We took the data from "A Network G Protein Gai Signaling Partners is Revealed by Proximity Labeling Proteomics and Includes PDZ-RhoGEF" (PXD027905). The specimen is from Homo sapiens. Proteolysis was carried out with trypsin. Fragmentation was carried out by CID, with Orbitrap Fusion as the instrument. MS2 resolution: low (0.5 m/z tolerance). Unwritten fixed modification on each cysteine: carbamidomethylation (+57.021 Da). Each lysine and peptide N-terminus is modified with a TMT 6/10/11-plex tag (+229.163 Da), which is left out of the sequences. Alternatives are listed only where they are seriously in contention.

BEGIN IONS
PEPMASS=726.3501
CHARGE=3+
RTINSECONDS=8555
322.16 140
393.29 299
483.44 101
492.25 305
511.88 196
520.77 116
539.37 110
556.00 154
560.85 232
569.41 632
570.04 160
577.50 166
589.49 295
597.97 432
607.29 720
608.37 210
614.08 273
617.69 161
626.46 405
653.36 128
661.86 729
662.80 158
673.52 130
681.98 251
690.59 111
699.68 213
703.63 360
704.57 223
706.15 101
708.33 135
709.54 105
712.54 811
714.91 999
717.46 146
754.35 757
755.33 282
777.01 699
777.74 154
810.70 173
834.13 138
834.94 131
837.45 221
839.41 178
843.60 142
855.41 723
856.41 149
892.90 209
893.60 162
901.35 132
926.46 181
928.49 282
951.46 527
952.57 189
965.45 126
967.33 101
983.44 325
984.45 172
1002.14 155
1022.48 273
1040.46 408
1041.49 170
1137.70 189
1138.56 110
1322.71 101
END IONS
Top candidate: LFSMENWGGATFDVAM[+15.9949]R, 0.99
Mods: oxidation on M16 | Calculated mass: 2176.0284 Da | Precursor mass error: +0.0 ppm | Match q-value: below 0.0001 | Order not shown by the fragments: L1-S3
Fragment annotation:
  322.16 y(2)
  393.29 y(3)
  492.25 y(4)
  607.29 y(5)
  754.35 y(6)
  855.41 y(7)
  926.46 y(8)
  983.44 y(9)
  1040.46 y(10)
  520.77 y(10)(2+)
  614.08 y(11)(2+)
  577.50 b(3)
  708.33 b(4)
  837.45 b(5)
  951.46 b(6)
  1137.70 b(7)
  569.41 b(7)(2+)
  597.97 b(8)(2+)
  626.46 b(9)(2+)
  1322.71 b(10)
  661.86 b(10)(2+)
  712.54 b(11)(2+)
  843.60 b(13)(2+)
  892.90 b(14)(2+)
  928.49 b(15)(2+)
  1002.14 b(16)(2+)
  965.45 y(9)-H2O
  1022.48 y(10)-H2O
  511.88 y(10)-H2O(2+)
  703.63 b(11)-H2O(2+)
  777.01 b(12)-H2O(2+)
  608.37 y(5)+i
  755.33 y(6)+i
  856.41 y(7)+i
  952.57 b(6)+i
  984.45 y(9)+i
  1041.49 y(10)+i
  1138.56 b(7)+i